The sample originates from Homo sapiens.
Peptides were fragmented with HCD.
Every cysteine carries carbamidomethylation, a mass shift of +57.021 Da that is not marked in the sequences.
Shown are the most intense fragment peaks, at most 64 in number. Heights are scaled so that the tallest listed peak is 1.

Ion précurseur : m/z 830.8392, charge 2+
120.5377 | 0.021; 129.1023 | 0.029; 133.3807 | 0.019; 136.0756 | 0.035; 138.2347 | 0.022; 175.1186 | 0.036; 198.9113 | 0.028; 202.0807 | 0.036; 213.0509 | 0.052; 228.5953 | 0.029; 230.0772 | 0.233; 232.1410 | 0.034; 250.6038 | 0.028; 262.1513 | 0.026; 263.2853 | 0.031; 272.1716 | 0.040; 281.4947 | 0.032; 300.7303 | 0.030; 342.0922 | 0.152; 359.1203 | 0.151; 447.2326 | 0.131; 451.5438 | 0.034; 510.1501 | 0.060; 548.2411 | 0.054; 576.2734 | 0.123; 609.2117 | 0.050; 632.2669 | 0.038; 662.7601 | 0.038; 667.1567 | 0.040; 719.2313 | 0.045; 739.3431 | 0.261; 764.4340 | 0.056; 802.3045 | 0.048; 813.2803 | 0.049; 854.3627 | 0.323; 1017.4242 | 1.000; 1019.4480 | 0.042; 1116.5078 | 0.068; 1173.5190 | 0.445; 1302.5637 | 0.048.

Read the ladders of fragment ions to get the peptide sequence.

Neutral precursor mass: 1659.664 Da, from m/z 830.8392 at charge 2+.

y fragments, read from the C-terminus, starting with one water and one proton (19.018):
y1 175.1186: +156.1008 = R
y2 232.1410: +57.0224 = G
y4 447.2326: +215.0916 = a gap (could be N + T, or Q + S, in either order)
y5 576.2734: +129.0408 = E
y6 739.3431: +163.0697 = Y
y7 854.3627: +115.0196 = D
y8 1017.4242: +163.0615 = Y
y9 1116.5078: +99.0836 = V
y10 1173.5190: +57.0112 = G
y11 1302.5637: +129.0447 = E
From the last y ion to the intact peptide (MH+): 358.11 = a gap (residues unknown)

Here is the b series, read from the N-terminus and starting from a proton (1.007):
b2 230.0772: +229.0699 = a gap (could be D + N, in either order)
b3 359.1203: +129.0431 = E

From these steps alone: (229.0699 Da)EEGVYDYE(215.0916 Da)GR.

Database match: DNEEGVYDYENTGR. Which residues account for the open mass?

Gap 229.0699 -> DN (229.070)
Gap 215.0916 -> NT (215.091)
Its calculated mass is 1659.665 Da, and the precursor gives 1659.664.

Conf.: 99%
Matched peaks:
136.0756 → Imm-Y
175.1186 → y1
202.0807 → a2
213.0509 → b2-NH3
230.0772 → b2
232.1410 → y2
342.0922 → b3-NH3
359.1203 → b3
447.2326 → y4
576.2734 → y5
739.3431 → y6
854.3627 → y7
1017.4242 → y8
1116.5078 → y9
1173.5190 → y10
1302.5637 → y11